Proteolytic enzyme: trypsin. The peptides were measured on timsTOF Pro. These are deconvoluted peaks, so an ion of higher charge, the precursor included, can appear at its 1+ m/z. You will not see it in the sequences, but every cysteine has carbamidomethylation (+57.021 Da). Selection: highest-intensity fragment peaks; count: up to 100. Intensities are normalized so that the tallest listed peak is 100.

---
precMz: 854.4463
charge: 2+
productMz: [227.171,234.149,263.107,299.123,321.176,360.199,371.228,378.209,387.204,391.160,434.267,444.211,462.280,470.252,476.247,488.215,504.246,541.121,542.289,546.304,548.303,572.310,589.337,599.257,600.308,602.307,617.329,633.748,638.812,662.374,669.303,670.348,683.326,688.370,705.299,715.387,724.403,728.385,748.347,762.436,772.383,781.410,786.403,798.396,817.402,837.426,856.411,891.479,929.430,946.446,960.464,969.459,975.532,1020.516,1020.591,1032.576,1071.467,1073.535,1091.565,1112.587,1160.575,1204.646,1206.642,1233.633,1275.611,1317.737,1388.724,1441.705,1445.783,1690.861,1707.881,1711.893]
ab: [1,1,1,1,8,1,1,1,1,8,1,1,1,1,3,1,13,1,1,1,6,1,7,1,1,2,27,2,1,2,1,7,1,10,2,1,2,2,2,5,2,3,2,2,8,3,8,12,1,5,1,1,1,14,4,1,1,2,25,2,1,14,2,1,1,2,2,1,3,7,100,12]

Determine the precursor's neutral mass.
Computed: 1706.878 Da. Method: (m/z − 1.00728) × 2.

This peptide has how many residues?
Residue count: 14.

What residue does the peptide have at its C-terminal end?
Lysine (K).

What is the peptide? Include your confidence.
FDQLLAEEK(hib)NISSK
ID confidence: highly likely

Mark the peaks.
[(234.149, "y2+"), (263.107, "b2+"), (321.176, "y3+"), (391.160, "b3+"), (434.267, "y4+"), (476.247, "a4+"), (504.246, "b4+"), (548.303, "y5+"), (589.337, "a5+"), (600.308, "b5-NH3+"), (617.329, "b5+"), (670.348, "b6-H2O+"), (688.370, "b6+"), (762.436, "y6+"), (772.383, "b13-H2O++"), (817.402, "b7+"), (891.479, "y7+"), (929.430, "b8-NH3+"), (946.446, "b8+"), (1020.516, "y8+"), (1073.535, "y9-H2O+"), (1091.565, "y9+"), (1160.575, "b9+"), (1204.646, "y10+"), (1317.737, "y11+"), (1445.783, "y12+"), (1707.881, "precursor+")]